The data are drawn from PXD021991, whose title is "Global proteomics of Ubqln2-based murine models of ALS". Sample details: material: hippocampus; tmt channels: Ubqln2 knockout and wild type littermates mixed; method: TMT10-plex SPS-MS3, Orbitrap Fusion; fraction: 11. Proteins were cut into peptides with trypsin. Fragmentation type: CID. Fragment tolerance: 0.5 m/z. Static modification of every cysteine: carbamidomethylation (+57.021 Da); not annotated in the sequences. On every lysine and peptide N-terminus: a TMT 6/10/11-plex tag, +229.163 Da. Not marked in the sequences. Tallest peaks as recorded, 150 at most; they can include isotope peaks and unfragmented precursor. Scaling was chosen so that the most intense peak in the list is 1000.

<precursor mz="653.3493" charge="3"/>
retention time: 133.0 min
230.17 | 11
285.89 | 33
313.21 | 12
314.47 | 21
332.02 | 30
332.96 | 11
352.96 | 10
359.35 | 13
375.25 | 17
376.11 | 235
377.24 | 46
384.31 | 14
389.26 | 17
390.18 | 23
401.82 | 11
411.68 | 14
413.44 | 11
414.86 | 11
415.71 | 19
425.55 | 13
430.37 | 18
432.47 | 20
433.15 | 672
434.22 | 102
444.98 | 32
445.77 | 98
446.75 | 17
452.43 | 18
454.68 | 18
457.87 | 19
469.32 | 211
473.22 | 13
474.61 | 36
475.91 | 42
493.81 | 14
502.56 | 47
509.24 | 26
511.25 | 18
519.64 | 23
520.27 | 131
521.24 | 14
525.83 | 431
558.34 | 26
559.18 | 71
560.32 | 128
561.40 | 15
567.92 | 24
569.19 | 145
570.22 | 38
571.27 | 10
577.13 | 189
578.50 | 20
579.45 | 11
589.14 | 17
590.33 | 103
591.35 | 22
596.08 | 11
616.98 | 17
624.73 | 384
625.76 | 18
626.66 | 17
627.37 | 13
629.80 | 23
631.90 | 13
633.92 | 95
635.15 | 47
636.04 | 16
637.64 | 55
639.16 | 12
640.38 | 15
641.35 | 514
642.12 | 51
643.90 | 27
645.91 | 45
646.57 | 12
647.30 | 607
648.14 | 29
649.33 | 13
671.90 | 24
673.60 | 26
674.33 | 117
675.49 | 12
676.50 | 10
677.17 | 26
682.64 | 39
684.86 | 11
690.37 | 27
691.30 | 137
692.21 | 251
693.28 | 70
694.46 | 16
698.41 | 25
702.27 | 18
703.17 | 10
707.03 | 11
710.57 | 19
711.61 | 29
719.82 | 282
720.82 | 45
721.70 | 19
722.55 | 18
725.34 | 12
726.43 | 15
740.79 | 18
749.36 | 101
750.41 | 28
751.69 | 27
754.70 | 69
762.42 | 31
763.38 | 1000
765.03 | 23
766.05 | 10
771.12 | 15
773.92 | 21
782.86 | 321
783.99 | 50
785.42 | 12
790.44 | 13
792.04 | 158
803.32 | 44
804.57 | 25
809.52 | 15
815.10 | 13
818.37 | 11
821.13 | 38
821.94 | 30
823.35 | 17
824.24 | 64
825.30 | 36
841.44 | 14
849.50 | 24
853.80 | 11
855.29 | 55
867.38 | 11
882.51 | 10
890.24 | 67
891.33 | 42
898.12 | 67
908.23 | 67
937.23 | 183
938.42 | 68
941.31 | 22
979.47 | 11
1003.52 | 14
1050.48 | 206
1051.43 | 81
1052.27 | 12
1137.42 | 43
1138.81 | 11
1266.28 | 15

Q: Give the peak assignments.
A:
| m/z | ion |
|---|---|
| 376.11 | y1 |
| 433.15 | y2 |
| 520.27 | y3 |
| 577.13 | y4 |
| 692.21 | y5 |
| 908.23 | y7 |
| 567.92 | y9++ |
| 641.35 | y10++ |
| 390.18 | b1 |
| 590.33 | b3 |
| 677.17 | b4 |
| 824.24 | b5 |
| 937.23 | b6 |
| 469.32 | b6++ |
| 1050.48 | b7 |
| 525.83 | b7++ |
| 1137.42 | b8 |
| 569.19 | b8++ |
| 633.92 | b9++ |
| 691.30 | b10++ |
| 719.82 | b11++ |
| 763.38 | b12++ |
| 792.04 | b13++ |
| 674.33 | y5-H2O |
| 803.32 | y6-H2O |
| 445.77 | y7-H2O++ |
| 624.73 | b9-H2O++ |
| 782.86 | b13-H2O++ |
| 560.32 | b8-H2O++ or y4-NH3 |
| 647.30 | precursor-H2O+++ |
| 377.24 | y1 isotope |
| 434.22 | y2 isotope |
| 521.24 | y3 isotope |
| 591.35 | b3 isotope |
| 675.49 | y5-H2O isotope |
| 693.28 | y5 isotope |
| 825.30 | b5 isotope |
| 938.42 | b6 isotope |
| 1051.43 | b7 isotope |

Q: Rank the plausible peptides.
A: CTVSFLLSEDGSGK
Confidence: near certain, 99%

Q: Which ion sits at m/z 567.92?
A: The ion y9++ accounts for m/z 567.92: the last 9 residues (LLSEDGSGK), charge 2+.

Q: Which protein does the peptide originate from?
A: Hexokinase-1 (Hk1, P17710, Mus musculus), residues 942 to 955.

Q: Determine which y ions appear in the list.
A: y1, y2, y3, y4, y5, y7, y9 and y10.